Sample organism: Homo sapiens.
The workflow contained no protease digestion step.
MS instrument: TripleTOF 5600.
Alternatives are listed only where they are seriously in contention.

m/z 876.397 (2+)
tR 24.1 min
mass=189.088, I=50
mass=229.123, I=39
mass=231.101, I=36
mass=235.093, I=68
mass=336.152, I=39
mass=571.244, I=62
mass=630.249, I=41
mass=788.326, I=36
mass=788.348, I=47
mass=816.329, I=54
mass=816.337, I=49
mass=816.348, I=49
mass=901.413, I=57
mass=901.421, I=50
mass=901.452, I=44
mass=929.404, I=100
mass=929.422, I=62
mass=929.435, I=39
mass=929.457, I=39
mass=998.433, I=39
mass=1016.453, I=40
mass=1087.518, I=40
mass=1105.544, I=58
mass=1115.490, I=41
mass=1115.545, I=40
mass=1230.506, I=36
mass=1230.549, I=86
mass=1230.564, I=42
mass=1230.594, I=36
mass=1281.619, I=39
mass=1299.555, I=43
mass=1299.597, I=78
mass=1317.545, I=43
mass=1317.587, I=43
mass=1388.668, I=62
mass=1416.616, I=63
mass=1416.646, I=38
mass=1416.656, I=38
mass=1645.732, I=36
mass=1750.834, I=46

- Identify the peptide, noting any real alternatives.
  EDRDNWISVDSVTSE, probability 99%

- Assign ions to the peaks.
  y2 = 235.09 | y3 = 336.15 | b5 = 630.25 | a6 = 788.33 | b6 = 816.33 | a7 = 901.42 | b7 = 929.40 | b8-H2O = 998.43 | b8 = 1016.45 | a9 = 1087.52 | b9 = 1115.49 | b10 = 1230.55 | b11-H2O = 1299.56 | b11 = 1317.59 | b12 = 1416.65

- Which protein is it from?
  Desmoglein-2 (DSG2, Q14126), residues 432 to 446.

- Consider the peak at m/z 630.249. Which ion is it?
  m/z 630.249 is assigned as b5, that is, the first 5 residues (EDRDN), charge 1+.